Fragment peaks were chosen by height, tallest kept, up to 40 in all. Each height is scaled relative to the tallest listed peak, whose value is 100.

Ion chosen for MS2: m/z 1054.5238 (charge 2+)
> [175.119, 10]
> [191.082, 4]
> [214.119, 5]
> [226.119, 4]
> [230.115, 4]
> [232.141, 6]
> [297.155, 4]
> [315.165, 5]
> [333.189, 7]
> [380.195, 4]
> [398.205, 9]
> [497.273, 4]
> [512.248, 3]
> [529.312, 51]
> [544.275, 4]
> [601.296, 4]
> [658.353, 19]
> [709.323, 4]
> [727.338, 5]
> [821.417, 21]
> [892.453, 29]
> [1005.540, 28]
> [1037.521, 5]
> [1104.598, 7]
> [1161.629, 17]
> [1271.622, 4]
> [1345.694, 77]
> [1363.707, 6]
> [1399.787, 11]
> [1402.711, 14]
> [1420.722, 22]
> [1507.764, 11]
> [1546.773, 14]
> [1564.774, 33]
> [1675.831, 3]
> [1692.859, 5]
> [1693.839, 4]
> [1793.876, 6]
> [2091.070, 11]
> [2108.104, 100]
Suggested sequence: AAATTQGSGW(ox)GVLAYEPVTGR, highly likely, 90%
Formula: C92H142N26O31
Calculated mass: 2107.0334 Da
Mass error: -0.2 ppm
Intensity explained: 72%
Backbone bonds with an ion: 16 of 20
Organism: Streptomyces rimosus
Measured neutral mass: 2107.033 Da
Labelled peaks: 175.119 -> y1; 232.141 -> y2; 333.189 -> y3; 529.312 -> y5; 658.353 -> y6; 821.417 -> y7; 892.453 -> y8; 1005.540 -> y9; 1104.598 -> y10; 1161.629 -> y11; 1363.707 -> y12; 1420.722 -> y13; 1507.764 -> y14; 1564.774 -> y15; 1793.876 -> y17; 214.119 -> b3; 315.165 -> b4; 544.275 -> b6; 601.296 -> b7; 1345.694 -> y12-H2O; 1402.711 -> y13-H2O; 1546.773 -> y15-H2O; 1675.831 -> y16-NH3; 297.155 -> b4-H2O; 398.205 -> b5-H2O; 727.338 -> b9-H2O; 230.115 -> internal TQ

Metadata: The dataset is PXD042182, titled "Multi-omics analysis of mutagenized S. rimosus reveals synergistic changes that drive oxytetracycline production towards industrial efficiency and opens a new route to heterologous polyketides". Sample species: Streptomyces rimosus subsp. rimosus. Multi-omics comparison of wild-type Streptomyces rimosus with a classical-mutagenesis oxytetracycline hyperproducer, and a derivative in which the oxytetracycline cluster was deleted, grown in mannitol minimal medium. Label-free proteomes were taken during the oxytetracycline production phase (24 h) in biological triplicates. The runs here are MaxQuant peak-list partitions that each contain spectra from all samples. Sample conditions: material: cells. The digest was prepared with trypsin. Acquired on Q Exactive HF. Fragments with a clear isotope pattern were recalculated as singly charged ions.